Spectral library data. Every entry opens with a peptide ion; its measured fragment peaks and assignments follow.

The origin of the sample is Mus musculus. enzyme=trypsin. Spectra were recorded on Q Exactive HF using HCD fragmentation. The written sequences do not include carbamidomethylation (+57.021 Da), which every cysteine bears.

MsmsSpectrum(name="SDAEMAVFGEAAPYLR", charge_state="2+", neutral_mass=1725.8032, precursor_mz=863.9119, ms2={120.081: (151, "F immonium"), 129.102: 481, 136.076: (213, "Y immonium"), 147.113: 100, 159.091: 62, 175.119: (720, "y1"), 187.144: 146, 197.128: 83, 201.087: (77, "int. AE"), 201.123: 82, 203.066: (66, "b2"), 215.139: 190, 218.150: 68, 225.123: 72, 242.150: 142, 243.133: 169, 274.103: (93, "b3"), 288.203: (97, "y2"), 303.958: 144, 304.161: 83, 332.127: (88, "int. AEM"), 403.153: (111, "b4"), 403.229: 702, 507.219: 86, 518.260: 183, 531.290: (74, "y4-NH3"), 534.187: (73, "b5"), 548.320: (374, "y4"), 587.207: (125, "b6-H2O"), 605.221: (193, "b6"), 619.363: (153, "y5"), 622.303: 358, 631.342: 81, 690.396: (209, "y6"), 704.297: (83, "b7"), 735.326: 108, 762.377: 91, 807.371: 65, 819.428: (122, "y7"), 850.354: 396, 852.341: 125, 854.404: 140, 854.908: (163, "parent-H2O++"), 875.465: 355, 876.459: (827, "y8"), 927.522: 72, 978.412: 67, 990.484: 141, 1023.525: (1000, "y9"), 1091.502: 74, 1122.590: (463, "y10"), 1124.562: 73, 1146.549: 101, 1176.079: 91, 1193.632: (351, "y11"), 1218.592: 78, 1243.599: 369, 1245.654: 112, 1322.589: 405, 1323.587: 430, 1324.631: 247, 1325.655: 158, 1550.690: 80, 1551.703: 197})
Posterior probability: 99%